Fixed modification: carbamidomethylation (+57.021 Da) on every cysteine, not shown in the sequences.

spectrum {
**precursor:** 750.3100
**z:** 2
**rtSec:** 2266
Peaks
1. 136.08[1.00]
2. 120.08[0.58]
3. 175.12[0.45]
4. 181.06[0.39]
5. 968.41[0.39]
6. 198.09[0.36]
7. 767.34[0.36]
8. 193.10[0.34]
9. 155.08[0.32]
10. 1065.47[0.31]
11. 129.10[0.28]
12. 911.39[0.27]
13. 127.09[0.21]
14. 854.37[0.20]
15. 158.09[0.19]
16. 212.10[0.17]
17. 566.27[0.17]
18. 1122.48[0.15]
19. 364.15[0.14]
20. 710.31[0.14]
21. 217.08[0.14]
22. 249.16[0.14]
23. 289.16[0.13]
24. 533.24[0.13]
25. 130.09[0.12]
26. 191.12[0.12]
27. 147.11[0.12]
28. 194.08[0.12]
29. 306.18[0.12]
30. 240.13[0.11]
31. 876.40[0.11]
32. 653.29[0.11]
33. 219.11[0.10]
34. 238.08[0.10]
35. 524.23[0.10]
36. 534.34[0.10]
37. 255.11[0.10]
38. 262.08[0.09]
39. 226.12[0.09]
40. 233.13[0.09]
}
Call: [+43.0058]-GNYGPGGSGGSGGYGGR
P(correct): 90%
Matched intensity: 55%; Cleavages seen: 11 of 16; From protein: Heterogeneous nuclear ribonucleoproteins A2/B1 (HNRNPA2B1, P22626); Location: 334-350; Order not fixed by the main ion series: G1-Y3, G12-Y14
Peaks accounted for: imm(Y) 136.08, y1 175.12, y12 968.41, y9 767.34, GP internal 155.08, y13 1065.47, y11 911.39, GP-CO internal 127.09, y10 854.37, y1-NH3 158.09, GPG internal 212.10, y6 566.27, y14 1122.48, y8 710.31, y3 289.16, y13++ 533.24, y7 653.29, y13-H2O++ 524.23

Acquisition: The material is from Homo sapiens. The sample: material: lymph node metastasis tissue; clinical group: metastatic melanoma; extract: tryptic peptides, SCX fractionated; method: nano-LC C18, Q Exactive top10 DDA; fraction: SCX fraction 60 mM KCl. Peptides were fragmented with HCD.